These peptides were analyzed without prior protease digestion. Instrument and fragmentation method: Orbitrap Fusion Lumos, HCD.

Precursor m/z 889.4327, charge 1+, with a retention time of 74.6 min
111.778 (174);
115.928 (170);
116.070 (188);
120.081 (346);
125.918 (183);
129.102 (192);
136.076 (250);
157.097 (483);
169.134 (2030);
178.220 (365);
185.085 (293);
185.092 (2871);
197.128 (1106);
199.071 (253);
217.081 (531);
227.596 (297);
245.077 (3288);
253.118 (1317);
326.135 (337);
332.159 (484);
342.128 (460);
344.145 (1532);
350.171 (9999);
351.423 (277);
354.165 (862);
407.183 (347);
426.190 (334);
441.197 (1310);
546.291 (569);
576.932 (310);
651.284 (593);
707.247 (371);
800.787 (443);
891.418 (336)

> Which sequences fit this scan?
DEVPVPSF, 99%

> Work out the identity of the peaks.
350.171 = y_3 | 245.077 = b_2 | 185.092 = int PS | 169.134 = int VP-CO | 344.145 = b_3 | 253.118 = y_2 | 441.197 = b_4 | 197.128 = int VP | 546.291 = y_5 | 217.081 = a_2 | 332.159 = y_3-H2O | 157.097 = int PS-CO | 120.081 = imm. F

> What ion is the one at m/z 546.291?
m/z 546.291 is labelled y_5, which refers to the last 5 residues (PVPSF), charge 1+.